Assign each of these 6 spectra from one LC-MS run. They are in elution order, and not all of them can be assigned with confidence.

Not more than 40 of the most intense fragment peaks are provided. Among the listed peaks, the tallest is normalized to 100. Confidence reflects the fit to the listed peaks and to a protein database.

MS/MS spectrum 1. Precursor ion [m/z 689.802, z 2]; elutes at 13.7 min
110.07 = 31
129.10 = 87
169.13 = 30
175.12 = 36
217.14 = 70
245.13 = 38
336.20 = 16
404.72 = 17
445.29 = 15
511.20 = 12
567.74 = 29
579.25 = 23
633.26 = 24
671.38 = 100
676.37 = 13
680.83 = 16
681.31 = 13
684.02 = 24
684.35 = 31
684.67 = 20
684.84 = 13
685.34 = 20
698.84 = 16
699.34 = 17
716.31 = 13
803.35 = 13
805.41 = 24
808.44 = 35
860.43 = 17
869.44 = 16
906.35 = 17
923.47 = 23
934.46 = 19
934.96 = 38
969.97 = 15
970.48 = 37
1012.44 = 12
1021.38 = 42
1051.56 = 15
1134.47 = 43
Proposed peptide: IMIDCSHGNSC(+71.04)K (70%)
Annotated peaks: {"imm(H)": 110.07, "y1-H2O": 129.10, "a2": 217.14, "b2": 245.13, "y9++": 511.20, "y10++": 567.74, "y5": 579.25, "y11++": 633.26, "y6": 716.31, "y7": 803.35, "y8": 906.35, "y9": 1021.38, "y10": 1134.47}

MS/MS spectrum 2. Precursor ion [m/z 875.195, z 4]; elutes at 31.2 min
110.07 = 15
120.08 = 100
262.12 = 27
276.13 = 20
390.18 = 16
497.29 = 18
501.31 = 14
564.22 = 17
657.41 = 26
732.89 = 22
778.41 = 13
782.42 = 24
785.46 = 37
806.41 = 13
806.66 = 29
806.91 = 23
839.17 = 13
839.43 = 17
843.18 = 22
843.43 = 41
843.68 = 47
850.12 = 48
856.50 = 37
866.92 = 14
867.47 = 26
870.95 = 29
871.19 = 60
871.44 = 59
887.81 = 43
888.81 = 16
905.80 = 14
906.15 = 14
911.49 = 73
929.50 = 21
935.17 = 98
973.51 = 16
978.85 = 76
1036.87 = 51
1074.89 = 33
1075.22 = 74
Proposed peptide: GAFNC(+71.04)MAALSQEARDKGIVAASAGNHAQGVALAAR (40%)
Annotated peaks: {"imm(H)": 110.07, "imm(F)": 120.08, "int. FN": 262.12, "b3": 276.13, "b4": 390.18, "y10++": 497.29, "y5": 501.31, "b5": 564.22, "y7": 657.41, "y16++": 732.89, "y24+++": 778.41, "y17++": 782.42, "y8": 785.46, "y32++++": 806.41, "y32++++ M+1": 806.66, "y32++++ M+2": 806.91, "y33++++": 843.18, "y33++++ M+1": 843.43, "y33++++ M+2": 843.68, "y26+++": 850.12, "y9": 856.50, "y19++": 867.47, "precursor-NH3++++": 870.95, "precursor-NH3++++ M+1": 871.19, "precursor-NH3++++ M+2": 871.44, "y27+++": 887.81, "y28+++": 911.49, "y29+++": 935.17, "y30+++": 978.85, "y31+++": 1036.87, "y32+++": 1074.89, "y32+++ M+1": 1075.22}

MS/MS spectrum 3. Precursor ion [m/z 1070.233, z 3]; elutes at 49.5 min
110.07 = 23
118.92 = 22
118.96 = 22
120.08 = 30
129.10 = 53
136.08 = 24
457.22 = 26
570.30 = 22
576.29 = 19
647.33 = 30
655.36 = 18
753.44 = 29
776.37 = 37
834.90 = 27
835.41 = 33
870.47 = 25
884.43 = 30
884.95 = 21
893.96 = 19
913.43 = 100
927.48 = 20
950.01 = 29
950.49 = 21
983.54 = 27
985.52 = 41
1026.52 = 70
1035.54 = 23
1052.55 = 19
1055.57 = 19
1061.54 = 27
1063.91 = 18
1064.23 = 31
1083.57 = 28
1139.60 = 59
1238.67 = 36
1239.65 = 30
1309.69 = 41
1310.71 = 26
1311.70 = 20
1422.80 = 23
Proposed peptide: VGDRQVVC(+71.04)GVSGGVDSTVLAVLLHEAGVNMR (30%)
Annotated peaks: {"imm(H)": 110.07, "a2": 129.10, "y8++": 457.22, "y10++": 570.30, "y5": 576.29, "y6": 647.33, "b6": 655.36, "y7": 776.37, "b17-H2O++": 835.41, "b18-H2O++": 884.95, "y8": 913.43, "b19++": 950.49, "y9": 1026.52, "b21++": 1035.54, "precursor-H2O+++": 1064.23, "b22-NH3++": 1083.57, "y10": 1139.60, "y11": 1238.67, "y12": 1309.69, "y13": 1422.80}

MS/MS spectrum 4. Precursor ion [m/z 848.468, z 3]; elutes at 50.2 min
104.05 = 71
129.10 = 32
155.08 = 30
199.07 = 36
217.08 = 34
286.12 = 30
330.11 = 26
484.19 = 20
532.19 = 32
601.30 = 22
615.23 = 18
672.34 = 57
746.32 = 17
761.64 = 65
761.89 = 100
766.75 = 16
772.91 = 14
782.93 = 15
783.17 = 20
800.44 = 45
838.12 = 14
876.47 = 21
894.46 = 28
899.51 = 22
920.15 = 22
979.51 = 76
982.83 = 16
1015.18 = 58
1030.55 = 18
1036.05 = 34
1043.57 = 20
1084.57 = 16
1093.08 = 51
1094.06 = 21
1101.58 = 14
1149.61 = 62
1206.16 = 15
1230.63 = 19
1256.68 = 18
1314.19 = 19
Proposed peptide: TLTVISNTRDIDIAALNNSLIER isolated at M+1 (10%); else TLTVISNTRDIDIAALNN(+0.98)SLIER (5%); else TLTVISNTRDIDIAALN(+0.98)NSLIER (5%)
Annotated peaks, assuming the first: {"b10-NH3": 1084.57, "b10": 1101.58}

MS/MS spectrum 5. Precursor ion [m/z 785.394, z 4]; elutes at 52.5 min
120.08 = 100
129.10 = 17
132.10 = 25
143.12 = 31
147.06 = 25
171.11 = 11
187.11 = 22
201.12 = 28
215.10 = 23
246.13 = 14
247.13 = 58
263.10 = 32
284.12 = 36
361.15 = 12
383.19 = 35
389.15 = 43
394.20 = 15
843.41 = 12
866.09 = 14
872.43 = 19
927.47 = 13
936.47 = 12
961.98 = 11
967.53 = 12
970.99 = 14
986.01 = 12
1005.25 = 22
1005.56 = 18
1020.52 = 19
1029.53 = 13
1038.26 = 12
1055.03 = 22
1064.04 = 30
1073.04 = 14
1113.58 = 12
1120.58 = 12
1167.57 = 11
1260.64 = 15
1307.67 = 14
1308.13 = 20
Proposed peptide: VDC(+71.04)VSVGDLLGHAVQRIHDGESVSSLFDI (40%)
Annotated peaks: {"imm(F)": 120.08, "y1": 132.10, "a2": 187.11, "b2": 215.10, "y2": 247.13, "a3": 361.15, "b3": 389.15, "y3": 394.20, "y15-NH3++": 843.41, "b18++": 986.01, "b25-NH3++": 1308.13}

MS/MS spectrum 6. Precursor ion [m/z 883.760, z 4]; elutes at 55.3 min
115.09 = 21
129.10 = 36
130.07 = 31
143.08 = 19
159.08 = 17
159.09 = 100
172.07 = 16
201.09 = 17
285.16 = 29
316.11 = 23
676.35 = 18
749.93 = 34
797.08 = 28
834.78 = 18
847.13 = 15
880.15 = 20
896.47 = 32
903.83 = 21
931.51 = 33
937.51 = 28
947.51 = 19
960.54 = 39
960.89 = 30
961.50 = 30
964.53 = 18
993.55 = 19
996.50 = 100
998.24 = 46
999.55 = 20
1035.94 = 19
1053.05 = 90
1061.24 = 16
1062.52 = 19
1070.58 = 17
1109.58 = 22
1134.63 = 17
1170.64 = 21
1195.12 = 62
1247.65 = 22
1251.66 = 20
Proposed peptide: LGANAILGVSLALAKAAAAQ(+0.98)LHQPLYRYLGGPNAK (15%); else LGANAILGVSLALAKAAAAQLHQ(+0.98)PLYRYLGGPNAK (15%); else LGANAILGVSLALAKAAAAQLHQPLYRYLGGPN(+0.98)AK (10%); else LGANAILGVSLALAKAAAAQLHQPLYRYLGGPNAK isolated at M+1 (5%)
Annotated peaks, assuming the first: {"y1-H2O": 129.10, "y28+++": 960.54, "y29+++": 998.24, "y18++": 999.55, "y30+++": 1035.94, "y20++": 1070.58, "y21++": 1134.63}

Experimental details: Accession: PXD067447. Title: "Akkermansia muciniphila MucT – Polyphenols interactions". Source organism: Akkermansia muciniphila ATCC BAA-835. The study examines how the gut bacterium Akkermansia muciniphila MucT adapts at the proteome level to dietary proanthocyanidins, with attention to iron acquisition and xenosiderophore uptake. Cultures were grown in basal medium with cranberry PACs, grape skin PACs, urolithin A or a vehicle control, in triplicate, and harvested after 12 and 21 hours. Sample details: strain: MucT (ATCC BAA-835); material: cells; medium: basal medium; treatment: vehicle control; time: 12 h. Proteolysis was carried out with trypsin. The instrument was Orbitrap Exploris 480, and the fragmentation method was HCD.